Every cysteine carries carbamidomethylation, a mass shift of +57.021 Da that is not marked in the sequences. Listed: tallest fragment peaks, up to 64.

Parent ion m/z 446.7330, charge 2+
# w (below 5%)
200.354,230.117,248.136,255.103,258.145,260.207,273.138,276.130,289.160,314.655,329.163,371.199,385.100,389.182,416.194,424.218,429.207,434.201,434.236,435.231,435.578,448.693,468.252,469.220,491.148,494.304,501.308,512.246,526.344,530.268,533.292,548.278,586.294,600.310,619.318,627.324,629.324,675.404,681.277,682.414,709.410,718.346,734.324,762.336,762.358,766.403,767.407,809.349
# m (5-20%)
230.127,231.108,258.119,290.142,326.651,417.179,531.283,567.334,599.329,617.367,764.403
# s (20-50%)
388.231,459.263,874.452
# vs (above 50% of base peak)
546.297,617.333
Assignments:
y2 +NR	289.160
y3 +V	388.231
y4 +A	459.263
y5 +S	546.297
y6 +A	617.333
y7 +F	764.403
b2 +QF	276.130
b4 +AS	434.201
b7 +AVN	718.346
y3-NH3	371.199
y6-H2O	599.329
y6-NH3	600.310
b2-H2O	258.119
b3-H2O	329.163
b4-H2O	416.194
b4-NH3	417.179
b6-H2O	586.294
a2	248.136
int. SAV	258.145
Candidate peptides:
1) QFASAVNR (0.99)
Precursor mass error: -5.4 ppm | Share of listed intensity explained: 59% | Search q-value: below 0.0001 | Source protein: Methionine--tRNA ligase (metG, B8H5U4) | Protein positions: 385-392 | Peptide ends: one end was not made by the enzyme

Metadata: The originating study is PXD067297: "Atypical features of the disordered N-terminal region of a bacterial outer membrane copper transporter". The sample derives from Caulobacter vibrioides NA1000. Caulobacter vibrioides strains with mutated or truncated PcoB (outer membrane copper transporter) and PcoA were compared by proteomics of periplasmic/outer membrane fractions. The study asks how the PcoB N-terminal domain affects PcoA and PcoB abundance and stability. Experimental condition: strain: NA1000; medium: PYE. Protease for the digest: trypsin. Instrument = timsTOF Pro.